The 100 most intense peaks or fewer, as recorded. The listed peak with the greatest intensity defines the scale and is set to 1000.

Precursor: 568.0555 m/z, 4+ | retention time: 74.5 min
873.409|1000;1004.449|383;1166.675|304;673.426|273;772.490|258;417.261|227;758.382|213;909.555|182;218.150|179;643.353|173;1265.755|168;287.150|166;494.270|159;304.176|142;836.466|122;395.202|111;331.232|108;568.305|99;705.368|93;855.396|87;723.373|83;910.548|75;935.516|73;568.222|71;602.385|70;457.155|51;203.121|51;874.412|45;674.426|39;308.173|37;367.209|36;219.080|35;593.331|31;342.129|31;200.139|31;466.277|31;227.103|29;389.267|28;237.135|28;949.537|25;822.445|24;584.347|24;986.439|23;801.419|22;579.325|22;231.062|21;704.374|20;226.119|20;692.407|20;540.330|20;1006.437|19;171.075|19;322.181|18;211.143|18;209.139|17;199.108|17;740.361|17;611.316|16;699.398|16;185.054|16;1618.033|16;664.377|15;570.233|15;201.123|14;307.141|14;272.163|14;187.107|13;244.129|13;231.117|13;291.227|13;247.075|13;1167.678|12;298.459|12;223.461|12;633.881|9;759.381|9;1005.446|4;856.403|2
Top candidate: FRLPEDDMVSGLHVASAILAK, probability 0.99
Mods: none
Chemical formula: C101H165N27O30S
Calculated monoisotopic mass: 2268.1936 Da
Intensity explained: 80%
Taxon: Sordaria macrospora
Neutral mass: 2268.193 Da
Assignments:
y2: 218.150
y3: 331.232
y6: 602.385
y7: 673.426
y8: 772.490
y9: 909.555
y11++: 540.330
y12: 1166.675
y13: 1265.755
y14+++: 466.277
b2: 304.176
b3: 417.261
b5: 643.353
b5++: 322.181
b6: 758.382
b7: 873.409
b8: 1004.449
y2-H2O: 200.139
y2-NH3: 201.123
b2-NH3: 287.150
b6-H2O: 740.361
b7-H2O: 855.396
b8-H2O: 986.439
a3: 389.267
VS internal: 187.107
PE-CO internal: 199.108
MV-CO internal: 203.121
HV-CO internal: 209.139
LP internal: 211.143
DM-CO internal: 219.080
VSG-H2O internal: 226.119
PE internal: 227.103
DD internal: 231.062
MV internal: 231.117
HV internal: 237.135
VSG internal: 244.129
DM internal: 247.075
GLH internal: 308.173
PED internal: 342.129
SGLH internal: 395.202
PEDD internal: 457.155
y7 isotope: 674.426
b6 isotope: 759.381
b7-H2O isotope: 856.403
b7 isotope: 874.412
b8 isotope: 1005.446
y12 isotope: 1167.678

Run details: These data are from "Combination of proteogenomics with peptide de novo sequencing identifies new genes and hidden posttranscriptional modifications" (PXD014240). Sample origin: Sordaria macrospora. Conditions of this sample: strain: R19027 (wild type); genotype: wild type; genome: PRJNA391581; material: mycelium; time: 7 days; medium: BMM liquid medium; method: trypsin digestion, pH 8. enzyme=trypsin.